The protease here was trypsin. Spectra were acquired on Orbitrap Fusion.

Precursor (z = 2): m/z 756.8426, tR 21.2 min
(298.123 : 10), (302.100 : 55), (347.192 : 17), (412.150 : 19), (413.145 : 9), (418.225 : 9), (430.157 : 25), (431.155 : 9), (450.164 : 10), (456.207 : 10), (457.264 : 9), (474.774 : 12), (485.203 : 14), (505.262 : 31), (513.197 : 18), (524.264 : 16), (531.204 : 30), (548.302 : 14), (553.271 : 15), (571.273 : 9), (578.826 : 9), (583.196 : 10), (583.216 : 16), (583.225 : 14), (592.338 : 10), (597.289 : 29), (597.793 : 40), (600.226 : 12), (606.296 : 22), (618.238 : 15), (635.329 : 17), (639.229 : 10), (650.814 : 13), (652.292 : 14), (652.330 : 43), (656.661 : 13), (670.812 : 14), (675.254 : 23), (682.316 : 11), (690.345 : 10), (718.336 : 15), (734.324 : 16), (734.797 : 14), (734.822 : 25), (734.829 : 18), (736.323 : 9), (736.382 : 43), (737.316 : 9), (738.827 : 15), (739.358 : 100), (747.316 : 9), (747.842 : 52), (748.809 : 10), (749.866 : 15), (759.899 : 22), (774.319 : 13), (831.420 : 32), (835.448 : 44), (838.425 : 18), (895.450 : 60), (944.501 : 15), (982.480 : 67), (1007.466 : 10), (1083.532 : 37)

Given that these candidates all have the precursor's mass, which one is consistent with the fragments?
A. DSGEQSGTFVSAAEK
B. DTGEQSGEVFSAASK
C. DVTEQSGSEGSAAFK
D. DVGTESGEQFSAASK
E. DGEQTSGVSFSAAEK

Candidate E, DGEQTSGVSFSAAEK.

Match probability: 0.99
Ion assignments:
347.192  y3
418.225  y4
505.262  y5
652.330  y6
739.358  y7
838.425  y8
895.450  y9
982.480  y10
1083.532  y11
606.296  y12++
670.812  y13++
302.100  b3
430.157  b4
531.204  b5
618.238  b6
675.254  b7
774.319  b8
597.289  y12-H2O++
597.793  y12-NH3++
412.150  b4-H2O
513.197  b5-H2O
600.226  b6-H2O
747.842  parent-H2O++